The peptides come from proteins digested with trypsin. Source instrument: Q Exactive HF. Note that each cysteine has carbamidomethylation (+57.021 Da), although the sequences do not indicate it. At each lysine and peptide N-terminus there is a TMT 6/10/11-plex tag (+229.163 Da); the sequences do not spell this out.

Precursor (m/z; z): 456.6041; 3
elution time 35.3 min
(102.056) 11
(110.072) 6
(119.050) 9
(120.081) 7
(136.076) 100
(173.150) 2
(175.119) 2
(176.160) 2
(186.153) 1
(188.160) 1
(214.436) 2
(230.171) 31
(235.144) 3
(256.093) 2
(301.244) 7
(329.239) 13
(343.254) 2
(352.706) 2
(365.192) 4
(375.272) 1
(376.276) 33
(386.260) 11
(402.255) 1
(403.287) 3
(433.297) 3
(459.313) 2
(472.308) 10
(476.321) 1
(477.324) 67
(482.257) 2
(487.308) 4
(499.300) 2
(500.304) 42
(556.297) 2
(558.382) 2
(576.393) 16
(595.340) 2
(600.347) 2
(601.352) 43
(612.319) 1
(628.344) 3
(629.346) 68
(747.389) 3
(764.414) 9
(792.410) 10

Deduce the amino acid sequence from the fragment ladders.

Given a precursor m/z of 456.6041 and a charge of 3+, the neutral mass equals 1366.790 Da.

y-ion ladder, read starting at the C-terminus, from H2O plus a proton (19.018):
y1 376.276: +357.258 = K(+229.16)
y2 477.324: +101.048 = T
y3 576.393: +99.069 = V
Subtract the last y ion from the whole peptide (MH+): 791.40 = a stretch that the mass alone does not identify

From a start of one proton (1.007), the b ions read from the N-terminal end:
b1 329.239: +328.232 = V with the terminal +229.16
b2 386.260: +57.021 = G
b3 500.304: +114.044 = N
b4 629.346: +129.042 = E
b5 792.410: +163.064 = Y
Last b ion to MH+ minus water: 557.38 = a stretch that the mass alone does not identify

The peptide matched here is VGNEYVTK; its mass is calculated as 1366.786 Da.

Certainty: near certain
Assignments: 376.276 y1, 477.324 y2, 576.393 y3, 329.239 b1, 386.260 b2, 500.304 b3, 629.346 b4, 792.410 b5, 459.313 y2-H2O, 558.382 y3-H2O, 612.319 b4-NH3, 301.244 a1, 472.308 a3, 601.352 a4, 764.414 a5, 102.056 imm. E, 136.076 imm. Y, 230.171 tag ion